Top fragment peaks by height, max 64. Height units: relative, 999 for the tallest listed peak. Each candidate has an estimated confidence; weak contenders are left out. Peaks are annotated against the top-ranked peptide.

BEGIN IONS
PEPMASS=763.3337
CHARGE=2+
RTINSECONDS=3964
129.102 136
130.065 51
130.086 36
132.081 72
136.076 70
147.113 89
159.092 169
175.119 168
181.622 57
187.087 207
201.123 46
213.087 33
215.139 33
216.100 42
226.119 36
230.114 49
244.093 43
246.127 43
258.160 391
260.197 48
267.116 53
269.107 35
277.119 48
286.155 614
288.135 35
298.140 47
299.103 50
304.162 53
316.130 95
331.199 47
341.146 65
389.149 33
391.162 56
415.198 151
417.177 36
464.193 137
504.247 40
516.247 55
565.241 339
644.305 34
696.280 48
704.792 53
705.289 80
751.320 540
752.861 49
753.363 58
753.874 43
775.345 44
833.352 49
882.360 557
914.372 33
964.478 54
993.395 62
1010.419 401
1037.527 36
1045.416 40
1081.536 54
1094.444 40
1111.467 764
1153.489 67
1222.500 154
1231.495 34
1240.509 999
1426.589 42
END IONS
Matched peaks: 175.119 (y1+), 304.162 (y2+), 464.193 (y3+), 565.241 (y4+), 751.320 (y5+), 882.360 (y6+), 1010.419 (y7+), 1111.467 (y8+), 1240.509 (y9+), 1426.589 (y10+), 286.155 (b2+), 415.198 (b3+), 516.247 (b4+), 644.305 (b5+), 775.345 (b6+), 1222.500 (b9+), 993.395 (y7-NH3+), 1094.444 (y8-NH3+), 704.792 (y10-H2O++), 705.289 (y10-NH3++), 258.160 (a2+), 230.114 (TQ internal), 288.135 (WT internal), 316.130 (WE internal), 417.177 (WET internal), 159.092 (immonium W)
Match: VWETQMWTC(+57.02)ER
Conf.: 0.99
Could also be: none found
Modifications: carbamidomethylation on C9
Mass error: +2.5 ppm
Explained intensity: 74%
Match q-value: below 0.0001
Protein: Aladin (Aaas, G3HV48)
Protein positions: 313-323
Taxon: Cricetulus griseus
Neutral mass: 1524.653 Da
Residues whose order the peaks leave open: none

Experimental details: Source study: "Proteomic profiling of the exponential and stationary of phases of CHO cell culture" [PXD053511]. The sample derives from Cricetulus griseus. Sample details: strain: CHO-K1GS (non-antibody producing); material: cell pellet; medium: CD FortiCHO with 4 mM L-glutamine; treatment: cycloheximide before harvest; dose: 100 µg/ml for 5 min; time: 96 h (exponential phase). The proteins were cleaved with trypsin. Mass spectrometer Orbitrap Eclipse, fragmentation HCD.